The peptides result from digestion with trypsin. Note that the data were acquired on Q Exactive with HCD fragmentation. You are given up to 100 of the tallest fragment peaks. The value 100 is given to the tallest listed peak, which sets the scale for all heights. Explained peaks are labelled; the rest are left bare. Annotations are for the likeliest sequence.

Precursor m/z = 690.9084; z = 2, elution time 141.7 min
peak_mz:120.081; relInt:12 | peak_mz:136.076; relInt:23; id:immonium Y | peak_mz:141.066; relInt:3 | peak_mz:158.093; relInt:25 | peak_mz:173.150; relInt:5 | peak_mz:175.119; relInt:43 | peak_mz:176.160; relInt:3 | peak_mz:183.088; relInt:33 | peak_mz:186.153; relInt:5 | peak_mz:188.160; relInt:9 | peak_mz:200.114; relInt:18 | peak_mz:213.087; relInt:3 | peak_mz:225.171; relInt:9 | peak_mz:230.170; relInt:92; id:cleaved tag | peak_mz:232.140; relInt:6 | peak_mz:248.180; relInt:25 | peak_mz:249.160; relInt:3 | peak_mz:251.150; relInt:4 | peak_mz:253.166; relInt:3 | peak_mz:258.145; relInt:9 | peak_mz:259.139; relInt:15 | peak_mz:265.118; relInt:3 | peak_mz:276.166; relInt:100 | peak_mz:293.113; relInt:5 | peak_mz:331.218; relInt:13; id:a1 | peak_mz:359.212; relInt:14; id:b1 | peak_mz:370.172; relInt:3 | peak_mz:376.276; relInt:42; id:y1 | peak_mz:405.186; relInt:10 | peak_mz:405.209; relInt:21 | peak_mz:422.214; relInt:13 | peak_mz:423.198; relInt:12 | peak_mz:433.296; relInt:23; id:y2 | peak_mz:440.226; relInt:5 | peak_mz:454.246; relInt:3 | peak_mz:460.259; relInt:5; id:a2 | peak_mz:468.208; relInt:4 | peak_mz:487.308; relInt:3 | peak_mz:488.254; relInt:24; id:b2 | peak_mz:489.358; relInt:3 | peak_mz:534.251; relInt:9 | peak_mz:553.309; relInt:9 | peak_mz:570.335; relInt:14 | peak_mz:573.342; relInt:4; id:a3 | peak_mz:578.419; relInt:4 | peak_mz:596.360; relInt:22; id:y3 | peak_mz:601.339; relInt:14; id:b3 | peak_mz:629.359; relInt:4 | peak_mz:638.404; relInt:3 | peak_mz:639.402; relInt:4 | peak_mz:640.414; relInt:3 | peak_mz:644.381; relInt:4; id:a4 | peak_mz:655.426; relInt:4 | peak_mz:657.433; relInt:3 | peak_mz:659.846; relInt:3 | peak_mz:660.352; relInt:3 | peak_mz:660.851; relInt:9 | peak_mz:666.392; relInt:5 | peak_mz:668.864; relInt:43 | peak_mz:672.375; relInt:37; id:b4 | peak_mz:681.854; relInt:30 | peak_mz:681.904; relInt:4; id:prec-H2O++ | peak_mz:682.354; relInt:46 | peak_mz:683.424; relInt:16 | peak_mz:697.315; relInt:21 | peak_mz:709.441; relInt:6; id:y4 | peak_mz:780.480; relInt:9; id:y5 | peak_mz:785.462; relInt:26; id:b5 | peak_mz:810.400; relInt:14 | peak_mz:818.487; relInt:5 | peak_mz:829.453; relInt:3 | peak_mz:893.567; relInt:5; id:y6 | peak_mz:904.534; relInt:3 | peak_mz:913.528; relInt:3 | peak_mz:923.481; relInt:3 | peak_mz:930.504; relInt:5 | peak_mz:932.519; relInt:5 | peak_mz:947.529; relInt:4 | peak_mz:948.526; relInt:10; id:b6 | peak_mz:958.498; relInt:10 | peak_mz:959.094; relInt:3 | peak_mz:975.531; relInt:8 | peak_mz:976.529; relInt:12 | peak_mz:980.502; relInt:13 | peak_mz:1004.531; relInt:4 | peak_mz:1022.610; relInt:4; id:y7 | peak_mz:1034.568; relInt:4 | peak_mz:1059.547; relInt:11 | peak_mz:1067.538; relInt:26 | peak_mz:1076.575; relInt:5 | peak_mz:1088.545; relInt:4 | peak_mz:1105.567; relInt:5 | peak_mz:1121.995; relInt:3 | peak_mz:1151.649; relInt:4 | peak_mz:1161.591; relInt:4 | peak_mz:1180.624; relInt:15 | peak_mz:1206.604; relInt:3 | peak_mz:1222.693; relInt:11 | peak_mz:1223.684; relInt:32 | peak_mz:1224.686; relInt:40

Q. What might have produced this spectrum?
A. [TMT6plex]-EELALYGK[TMT6plex] [99%]

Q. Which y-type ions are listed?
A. y1, y2, y3, y4, y5, y6 and y7.

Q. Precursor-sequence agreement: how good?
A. Referenced to the computed m/z of 690.9106, the error is -3.2 ppm.

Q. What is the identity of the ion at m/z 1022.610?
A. The peak at m/z 1022.610 is the ion y7, which here means the last 7 residues (ELALYGK), charge 1+.

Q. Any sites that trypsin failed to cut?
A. No, none.